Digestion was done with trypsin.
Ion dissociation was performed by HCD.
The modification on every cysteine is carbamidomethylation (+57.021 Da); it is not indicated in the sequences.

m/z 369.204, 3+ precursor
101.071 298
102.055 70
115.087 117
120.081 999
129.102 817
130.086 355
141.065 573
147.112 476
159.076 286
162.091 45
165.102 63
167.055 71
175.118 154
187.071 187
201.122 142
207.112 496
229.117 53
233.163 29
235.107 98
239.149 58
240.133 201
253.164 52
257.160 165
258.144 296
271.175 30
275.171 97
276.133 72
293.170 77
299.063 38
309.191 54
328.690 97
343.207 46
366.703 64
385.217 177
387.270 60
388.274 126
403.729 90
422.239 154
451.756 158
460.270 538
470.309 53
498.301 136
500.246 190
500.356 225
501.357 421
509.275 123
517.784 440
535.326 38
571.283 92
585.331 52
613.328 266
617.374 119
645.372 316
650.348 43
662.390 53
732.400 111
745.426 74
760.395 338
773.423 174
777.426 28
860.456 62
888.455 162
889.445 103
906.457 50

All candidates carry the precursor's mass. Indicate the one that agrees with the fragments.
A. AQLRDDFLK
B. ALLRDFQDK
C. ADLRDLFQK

C fits best. Matched ions (b and y): 2 for A, 2 for B and 10 for C.

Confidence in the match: 99%
Ions assigned: 147.112 y1; 275.171 y2; 422.239 y3; 535.326 y4; 650.348 y5; 403.729 y6^2; 460.270 y7^2; 517.784 y8^2; 187.071 b2; 571.283 b5; 129.102 y1-H2O; 130.086 y1-NH3; 257.160 y2-H2O; 258.144 y2-NH3; 451.756 y7-NH3^2; 509.275 y8-NH3^2; 159.076 a2; 385.217 int DLR; 498.301 int LRDL; 500.246 int DLRD; 101.071 immonium Q; 120.081 immonium F